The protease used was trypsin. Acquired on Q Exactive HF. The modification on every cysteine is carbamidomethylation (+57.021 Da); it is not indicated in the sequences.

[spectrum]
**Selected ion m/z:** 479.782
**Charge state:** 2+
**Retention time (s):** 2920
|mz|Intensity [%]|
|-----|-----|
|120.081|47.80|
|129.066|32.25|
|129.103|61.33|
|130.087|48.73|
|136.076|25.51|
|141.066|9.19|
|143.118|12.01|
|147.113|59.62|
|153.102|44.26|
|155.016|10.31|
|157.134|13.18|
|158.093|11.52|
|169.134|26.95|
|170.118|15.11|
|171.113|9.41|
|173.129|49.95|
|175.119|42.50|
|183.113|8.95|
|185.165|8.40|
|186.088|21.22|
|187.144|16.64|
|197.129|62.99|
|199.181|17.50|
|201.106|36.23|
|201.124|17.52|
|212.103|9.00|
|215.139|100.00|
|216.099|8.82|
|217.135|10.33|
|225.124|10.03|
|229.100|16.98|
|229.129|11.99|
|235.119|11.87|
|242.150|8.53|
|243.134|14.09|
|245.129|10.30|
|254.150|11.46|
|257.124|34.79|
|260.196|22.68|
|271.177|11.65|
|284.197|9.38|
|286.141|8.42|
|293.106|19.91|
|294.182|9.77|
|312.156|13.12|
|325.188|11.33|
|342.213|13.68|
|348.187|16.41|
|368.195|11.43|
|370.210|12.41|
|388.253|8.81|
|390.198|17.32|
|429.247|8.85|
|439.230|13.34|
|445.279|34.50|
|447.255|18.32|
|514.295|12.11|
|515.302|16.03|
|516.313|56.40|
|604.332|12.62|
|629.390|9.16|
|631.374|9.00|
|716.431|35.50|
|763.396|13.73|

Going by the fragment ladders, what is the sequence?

At charge 2+, a precursor m/z of 479.782 gives a neutral mass of 957.549 Da.

y ladder (C-terminus first), start = water + proton (19.018):
y1 147.113: +128.095 = K
y2 260.196: +113.083 = L/I
y(n) 388.253: +128.057 = a gap consistent with Q, or A + G
y(n) 445.279: +57.026 = G
y(n) 516.313: +71.034 = A
y(n) 629.390: +113.077 = L/I
y(n) 716.431: +87.041 = S
Subtract the last y ion from the whole peptide (MH+): 242.13 = a gap consistent with E + L/I, or K + N

With a proton (1.007) as the starting point, the b ladder from the N-terminus reads:
b2 243.134: +242.127 = a gap consistent with E + L/I, or K + N
b(n) 514.295: +271.161 = an unassigned stretch

So far the sequence reads [242.127 Da]SLAG[128.057 Da]LK, with masses in place of the unread parts. Leu and Ile weigh the same, so both are written L.

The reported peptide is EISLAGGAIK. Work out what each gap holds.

The gap of 242.127 is EI, calculated 242.127.
The gap of 128.057 is GA, calculated 128.059.
The whole peptide comes to 957.549 Da, against 957.549 measured.

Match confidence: high
Ion assignments:
mz,ion
129.103,y1-H2O+
130.087,y1-NH3+
147.113,y1+
186.088,AGG internal
215.139,a2+
225.124,b2-H2O+
242.150,LAG internal
243.134,b2+
257.124,AGGA internal
260.196,y2+
312.156,b3-H2O+
388.253,y4+
445.279,y5+
514.295,b5+
516.313,y6+
629.390,y7+
716.431,y8+